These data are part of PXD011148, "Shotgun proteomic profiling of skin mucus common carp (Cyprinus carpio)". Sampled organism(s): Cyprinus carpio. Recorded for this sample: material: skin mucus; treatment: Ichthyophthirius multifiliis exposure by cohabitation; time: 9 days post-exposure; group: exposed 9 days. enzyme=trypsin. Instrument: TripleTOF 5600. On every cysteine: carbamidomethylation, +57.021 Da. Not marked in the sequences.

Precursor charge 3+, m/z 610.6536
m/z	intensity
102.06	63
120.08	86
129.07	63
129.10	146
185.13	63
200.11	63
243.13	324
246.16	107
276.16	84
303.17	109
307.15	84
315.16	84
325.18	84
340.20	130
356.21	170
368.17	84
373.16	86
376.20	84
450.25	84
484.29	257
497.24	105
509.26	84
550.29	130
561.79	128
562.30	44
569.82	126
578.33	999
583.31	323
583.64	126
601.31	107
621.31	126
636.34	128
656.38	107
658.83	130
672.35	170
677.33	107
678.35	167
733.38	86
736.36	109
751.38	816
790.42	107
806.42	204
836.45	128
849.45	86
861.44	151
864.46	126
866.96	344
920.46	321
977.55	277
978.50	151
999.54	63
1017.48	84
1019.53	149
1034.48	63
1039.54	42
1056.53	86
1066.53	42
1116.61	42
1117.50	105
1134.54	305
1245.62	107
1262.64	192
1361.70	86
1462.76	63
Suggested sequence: PGGGVTVKDVNQQEFVR, 0.99
Mass error: -2.3 ppm
Explained intensity: 27%
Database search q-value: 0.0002
Precursor neutral mass: 1828.939 Da
Fragment assignments: 102.06 (imm E), 120.08 (imm F), 315.16 (internal GGVT), 340.20 (b8-NH3++), 550.29 (y4+), 672.35 (y11-H2O++), 678.35 (y5+), 806.42 (y6+), 866.96 (y16++), 920.46 (y7+), 1019.53 (y8+), 1134.54 (y9+), 1245.62 (y10-NH3+), 1262.64 (y10+), 1361.70 (y11+), 1462.76 (y12+)